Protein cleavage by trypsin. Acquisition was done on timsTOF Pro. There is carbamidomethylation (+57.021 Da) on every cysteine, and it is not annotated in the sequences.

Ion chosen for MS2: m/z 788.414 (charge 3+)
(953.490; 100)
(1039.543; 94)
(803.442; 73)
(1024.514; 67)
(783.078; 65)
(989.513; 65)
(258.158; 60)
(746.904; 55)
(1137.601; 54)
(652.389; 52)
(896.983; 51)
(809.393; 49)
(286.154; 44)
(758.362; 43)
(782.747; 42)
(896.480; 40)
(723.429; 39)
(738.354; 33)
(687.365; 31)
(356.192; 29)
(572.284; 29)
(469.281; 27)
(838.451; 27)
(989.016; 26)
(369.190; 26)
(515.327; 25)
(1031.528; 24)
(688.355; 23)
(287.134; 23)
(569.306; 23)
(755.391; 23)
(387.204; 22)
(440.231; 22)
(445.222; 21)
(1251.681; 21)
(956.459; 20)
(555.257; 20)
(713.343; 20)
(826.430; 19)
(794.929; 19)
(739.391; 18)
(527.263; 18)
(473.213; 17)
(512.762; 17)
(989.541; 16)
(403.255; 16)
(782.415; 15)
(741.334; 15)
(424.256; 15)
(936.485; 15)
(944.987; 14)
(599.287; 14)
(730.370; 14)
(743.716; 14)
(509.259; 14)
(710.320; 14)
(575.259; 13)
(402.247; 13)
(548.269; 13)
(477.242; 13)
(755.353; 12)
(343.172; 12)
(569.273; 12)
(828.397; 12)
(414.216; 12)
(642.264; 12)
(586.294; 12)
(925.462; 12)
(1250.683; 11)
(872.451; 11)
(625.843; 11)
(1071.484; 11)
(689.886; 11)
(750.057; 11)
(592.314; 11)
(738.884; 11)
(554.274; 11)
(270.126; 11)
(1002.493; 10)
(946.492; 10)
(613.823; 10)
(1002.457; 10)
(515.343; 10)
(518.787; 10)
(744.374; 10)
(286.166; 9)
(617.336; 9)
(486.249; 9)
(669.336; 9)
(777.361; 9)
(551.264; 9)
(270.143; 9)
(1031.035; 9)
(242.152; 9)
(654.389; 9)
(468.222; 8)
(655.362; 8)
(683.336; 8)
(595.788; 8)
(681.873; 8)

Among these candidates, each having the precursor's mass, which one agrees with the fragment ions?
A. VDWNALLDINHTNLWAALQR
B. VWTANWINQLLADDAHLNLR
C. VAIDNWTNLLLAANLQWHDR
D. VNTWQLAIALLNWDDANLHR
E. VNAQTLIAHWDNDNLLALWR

Which one? B, VWTANWINQLLADDAHLNLR. b and y ions matched to peaks: 1 for A, 23 for B, 2 for C, 0 for D and 0 for E.

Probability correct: 99%
Explained peaks: 242.15 = internal-QL, 258.16 = a2, 286.15 = b2, 287.13 = internal-TAN, 356.19 = internal-INQ, 369.19 = b3-H2O, 387.20 = b3, 402.25 = y3, 414.22 = internal-NWI, 440.23 = b4-H2O, 473.21 = internal-WTAN, 477.24 = y8^2, 512.76 = y9^2, 515.33 = y4, 554.27 = b5-H2O, 555.26 = b5-NH3, 569.31 = y10^2, 572.28 = b5, 617.34 = y11-NH3^2, 625.84 = y11^2, 652.39 = y5, 689.89 = y12^2, 723.43 = y6, 730.37 = a6, 741.33 = b6-NH3, 746.90 = y13^2, 755.39 = y19^3, 758.36 = b6, 782.42 = precursor-H2O^3, 782.75 = precursor-NH3^3, 783.08 = precursor-NH3^3 isotope, 794.93 = y14-NH3^2, 803.44 = y14^2, 838.45 = y7, 896.48 = y15^2, 896.98 = y15^2 isotope, 944.99 = y16-NH3^2, 953.49 = y8, 989.02 = y17^2, 1024.51 = y9, 1031.04 = y18-NH3^2, 1039.54 = y18^2, 1137.60 = y10, 1250.68 = y11